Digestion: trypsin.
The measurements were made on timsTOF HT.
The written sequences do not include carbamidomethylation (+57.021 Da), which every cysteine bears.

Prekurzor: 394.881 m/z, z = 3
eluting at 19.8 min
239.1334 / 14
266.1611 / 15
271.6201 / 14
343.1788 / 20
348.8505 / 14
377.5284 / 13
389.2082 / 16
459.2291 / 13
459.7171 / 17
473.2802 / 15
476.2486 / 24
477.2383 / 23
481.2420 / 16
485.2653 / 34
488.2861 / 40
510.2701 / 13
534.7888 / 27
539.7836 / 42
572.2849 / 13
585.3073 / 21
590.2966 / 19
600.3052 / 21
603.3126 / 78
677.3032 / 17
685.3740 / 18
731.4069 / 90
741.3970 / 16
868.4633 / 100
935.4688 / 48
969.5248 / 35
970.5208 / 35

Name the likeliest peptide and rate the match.
NVTHKDEAIR, probability 0.99

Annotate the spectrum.
HK internal = 266.1611, p-NH3+++ = 389.2082, y8-H2O++ = 476.2486, y8++ = 485.2653, y4+ = 488.2861, y9++ = 534.7888, y5-H2O+ = 585.3073, y5+ = 603.3126, y6+ = 731.4069, y7+ = 868.4633, y8+ = 969.5248, y8+ M+1 = 970.5208